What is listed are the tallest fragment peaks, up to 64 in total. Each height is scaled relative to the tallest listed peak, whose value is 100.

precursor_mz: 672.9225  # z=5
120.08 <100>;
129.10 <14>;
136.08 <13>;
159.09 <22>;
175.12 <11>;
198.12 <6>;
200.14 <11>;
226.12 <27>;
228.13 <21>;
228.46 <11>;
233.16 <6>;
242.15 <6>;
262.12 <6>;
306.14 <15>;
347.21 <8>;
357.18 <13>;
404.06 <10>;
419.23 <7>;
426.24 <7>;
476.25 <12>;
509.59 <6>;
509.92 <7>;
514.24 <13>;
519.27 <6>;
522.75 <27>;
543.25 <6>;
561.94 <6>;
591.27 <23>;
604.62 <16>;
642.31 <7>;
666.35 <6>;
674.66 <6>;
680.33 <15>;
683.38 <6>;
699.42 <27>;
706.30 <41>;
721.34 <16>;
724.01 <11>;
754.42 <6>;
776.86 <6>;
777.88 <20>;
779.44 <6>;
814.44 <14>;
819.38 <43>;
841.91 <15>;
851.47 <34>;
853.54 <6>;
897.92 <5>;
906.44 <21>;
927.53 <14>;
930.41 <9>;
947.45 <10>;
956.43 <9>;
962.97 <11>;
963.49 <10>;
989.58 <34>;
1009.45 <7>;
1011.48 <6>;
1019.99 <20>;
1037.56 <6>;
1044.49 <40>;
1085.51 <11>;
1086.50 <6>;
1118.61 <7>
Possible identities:
#1 RQEEFEHKEEVLQELNMFPQLDDEATR (99%)
Modified residues: none
Elemental formula: C144H222N40O51S
Error: +1.0 ppm
Bonds covered: 17 of 26
Protein match: Guanine nucleotide-binding protein-like 3-like protein (GNL3L, Q9NVN8)
Position in protein: 95-121
Assigned peaks: 175.12: y1, 347.21: y3, 476.25: y4, 591.27: y5, 706.30: y6, 819.38: y7, 947.45: y8, 1044.49: y9, 522.75: y9 2+, 543.25: b4, 956.43: b7, 721.34: b11 2+, 777.88: b12 2+, 841.91: b13 2+, 906.44: b14 2+, 604.62: b14 3+, 962.97: b15 2+, 642.31: b15 3+, 1019.99: b16 2+, 680.33: b16 3+, 1085.51: b17 2+, 724.01: b17 3+, 930.41: y8-NH3, 514.24: y9-NH3 2+, 897.92: b14-NH3 2+, 1011.48: b16-NH3 2+, 198.12: internal PQ-CO, 200.14: internal LN-CO, 226.12: internal PQ, 228.13: internal LN, 242.15: internal LQ, 357.18: internal ELN, 120.08: F immonium

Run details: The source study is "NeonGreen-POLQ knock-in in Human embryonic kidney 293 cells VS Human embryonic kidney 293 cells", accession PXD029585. The sample was taken from Homo sapiens. Nuclear extracts (5 mg) immunoprecipitated with mNeonGreen-Trap magnetic agarose beads, on-bead trypsin/LysC digestion, C18 StageTip desalting; label-free nanoLC-MS/MS on Orbitrap Exploris 480. Recorded for this sample: strain: HEK-293T; material: nuclear extract; extract: mNeonGreen-Trap immunoprecipitation. Digested with trypsin. Acquired on Orbitrap Exploris 480 with HCD.